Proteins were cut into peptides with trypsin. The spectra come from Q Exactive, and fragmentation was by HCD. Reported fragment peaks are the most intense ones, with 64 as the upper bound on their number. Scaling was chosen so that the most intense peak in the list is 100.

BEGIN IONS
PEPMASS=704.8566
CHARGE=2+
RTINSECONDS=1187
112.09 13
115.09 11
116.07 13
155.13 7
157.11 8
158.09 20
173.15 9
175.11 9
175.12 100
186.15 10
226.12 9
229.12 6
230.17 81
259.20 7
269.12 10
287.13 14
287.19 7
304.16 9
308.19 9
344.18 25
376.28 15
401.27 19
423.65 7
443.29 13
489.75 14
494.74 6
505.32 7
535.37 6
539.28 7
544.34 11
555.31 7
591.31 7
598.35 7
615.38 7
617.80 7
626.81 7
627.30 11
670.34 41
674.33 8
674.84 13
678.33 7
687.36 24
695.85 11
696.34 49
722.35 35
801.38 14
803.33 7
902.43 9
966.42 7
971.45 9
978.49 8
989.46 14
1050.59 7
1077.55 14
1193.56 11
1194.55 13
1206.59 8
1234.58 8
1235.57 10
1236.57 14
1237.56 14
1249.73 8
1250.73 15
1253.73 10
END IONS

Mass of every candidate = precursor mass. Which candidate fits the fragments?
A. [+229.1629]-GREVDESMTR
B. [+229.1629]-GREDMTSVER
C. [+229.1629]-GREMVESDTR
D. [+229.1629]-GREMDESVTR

Choose B, [+229.1629]-GREDMTSVER. Matches (b and y ions) = 6 for A, 9 for B, 6 for C and 7 for D.

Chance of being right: 0.99
Assignments: 175.12 [y1 +R], 304.16 [y2 +E], 591.31 [y5 +TSV], 722.35 [y6 +M], 966.42 [y8 +ED], 287.19 [b1 +[+229.1629]-G], 443.29 [b2 +R], 687.36 [b4 +ED], 617.80 [b9++], 157.11 [y1-H2O], 158.09 [y1-NH3], 287.13 [y2-NH3], 555.31 [b3-NH3], 670.34 [b4-NH3], 801.38 [b5-NH3], 902.43 [b6-NH3], 989.46 [b7-NH3], 494.74 [b7-H2O++], 259.20 [a1], 544.34 [a3], 695.85 [parent-H2O++], 696.34 [parent-NH3++], 229.12 [int VE], 112.09 [Imm-R-NH3], 230.17 [tag ion]